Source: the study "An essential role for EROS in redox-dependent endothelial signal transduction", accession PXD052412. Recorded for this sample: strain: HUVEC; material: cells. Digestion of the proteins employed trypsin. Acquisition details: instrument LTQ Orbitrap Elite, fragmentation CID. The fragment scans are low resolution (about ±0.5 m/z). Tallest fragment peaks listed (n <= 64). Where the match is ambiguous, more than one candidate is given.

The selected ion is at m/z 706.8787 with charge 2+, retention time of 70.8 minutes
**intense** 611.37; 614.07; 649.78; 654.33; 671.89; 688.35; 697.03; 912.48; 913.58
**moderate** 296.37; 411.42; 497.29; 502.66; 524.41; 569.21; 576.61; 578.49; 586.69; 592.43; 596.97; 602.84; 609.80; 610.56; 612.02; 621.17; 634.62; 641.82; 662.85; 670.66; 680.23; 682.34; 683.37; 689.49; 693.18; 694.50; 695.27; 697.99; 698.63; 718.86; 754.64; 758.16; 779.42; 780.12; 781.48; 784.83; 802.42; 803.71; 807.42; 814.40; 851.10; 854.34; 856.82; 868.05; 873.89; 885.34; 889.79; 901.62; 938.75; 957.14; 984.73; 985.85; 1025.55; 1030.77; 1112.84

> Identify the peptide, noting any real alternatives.
SVNSLMVASLTYK - secure

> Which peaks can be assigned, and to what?
524.41 (y4); 611.37 (y5); 614.07 (y11^2+); 654.33 (y12-18^2+); 682.34 (y6); 781.48 (y7); 802.42 (b8); 912.48 (y8); 1025.55 (y9)

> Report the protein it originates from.
Tumor necrosis factor ligand superfamily member 4 (TNFSF4, P23510), residues 134 to 146.